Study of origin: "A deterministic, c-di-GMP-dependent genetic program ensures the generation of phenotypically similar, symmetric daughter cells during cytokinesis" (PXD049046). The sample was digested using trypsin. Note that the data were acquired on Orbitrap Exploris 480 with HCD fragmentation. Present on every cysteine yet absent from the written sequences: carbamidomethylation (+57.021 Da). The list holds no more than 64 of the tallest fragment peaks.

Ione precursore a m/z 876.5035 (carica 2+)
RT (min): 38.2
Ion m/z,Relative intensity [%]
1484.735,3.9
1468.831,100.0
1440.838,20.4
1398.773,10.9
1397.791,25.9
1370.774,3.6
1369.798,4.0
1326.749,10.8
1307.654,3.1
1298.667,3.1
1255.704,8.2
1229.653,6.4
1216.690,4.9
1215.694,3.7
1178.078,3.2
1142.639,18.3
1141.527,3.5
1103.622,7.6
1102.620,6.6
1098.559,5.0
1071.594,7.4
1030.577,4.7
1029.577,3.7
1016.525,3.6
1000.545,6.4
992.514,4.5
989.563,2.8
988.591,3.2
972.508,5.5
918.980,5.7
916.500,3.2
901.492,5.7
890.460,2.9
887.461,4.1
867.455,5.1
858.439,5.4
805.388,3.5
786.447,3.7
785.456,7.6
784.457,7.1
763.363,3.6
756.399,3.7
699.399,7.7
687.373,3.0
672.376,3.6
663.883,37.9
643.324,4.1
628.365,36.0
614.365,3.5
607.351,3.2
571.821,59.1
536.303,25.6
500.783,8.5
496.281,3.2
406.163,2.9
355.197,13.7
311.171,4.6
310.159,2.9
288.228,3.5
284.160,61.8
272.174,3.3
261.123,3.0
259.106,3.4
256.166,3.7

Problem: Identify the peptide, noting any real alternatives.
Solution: RMTGLLTQVAALAAAPAP [0.90]

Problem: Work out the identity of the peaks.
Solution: 256.166 = AAL internal | 284.160 = y3 | 311.171 = AAAP internal | 355.197 = y4 | 500.783 = b9^2 | 536.303 = b10^2 | 571.821 = b11^2 | 628.365 = b12^2 | 663.883 = b13^2 | 699.399 = b14^2 | 756.399 = b7-NH3 | 901.492 = b8 | 1071.594 = b10 | 1142.639 = b11 | 1255.704 = b12 | 1326.749 = b13 | 1369.798 = a14 | 1397.791 = b14 | 1440.838 = a15 | 1468.831 = b15

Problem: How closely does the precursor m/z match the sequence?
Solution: Calculated m/z: 876.4955; error: +9.2 ppm.